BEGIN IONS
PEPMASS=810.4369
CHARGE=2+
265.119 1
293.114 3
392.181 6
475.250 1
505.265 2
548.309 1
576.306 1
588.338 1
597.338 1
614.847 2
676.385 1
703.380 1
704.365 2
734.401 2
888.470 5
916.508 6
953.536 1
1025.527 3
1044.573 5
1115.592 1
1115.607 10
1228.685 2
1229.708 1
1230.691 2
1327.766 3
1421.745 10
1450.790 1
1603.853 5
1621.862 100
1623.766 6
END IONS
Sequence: YEVLAQK(+86.04)NLQEAK, very likely, 90%
Modifications: hydroxyisobutyrylation on K7 | Bonds covered: 7 of 12 | Source protein: Keratin, type I cytoskeletal 20 (Krt20, Q9D312) | Protein's organism: Mus musculus | Measured neutral mass: 1618.859 Da | Order not shown by the fragments: Y1-E2, K7-N8, Q10-K13
Explained peaks: a2 (265.119) | b2 (293.114) | b3 (392.181) | y4 (475.250) | b4 (505.265) | a5 (548.309) | b5 (576.306) | y5 (588.338) | y10^2 (614.847) | b6 (704.365) | y7 (916.508) | y8 (1044.573) | y9 (1115.607) | y10 (1228.685) | y11 (1327.766)

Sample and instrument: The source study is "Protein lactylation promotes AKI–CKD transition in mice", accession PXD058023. The biological material was derived from Mus musculus. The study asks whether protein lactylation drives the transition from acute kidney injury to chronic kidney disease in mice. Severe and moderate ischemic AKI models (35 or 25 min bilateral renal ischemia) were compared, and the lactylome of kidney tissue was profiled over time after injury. Recorded for this sample: material: kidney. Digestion was done with trypsin. Tandem mass spectra were obtained on timsTOF Pro. Fragment m/z values are singly charged equivalents where a charge could be assigned, and as recorded otherwise.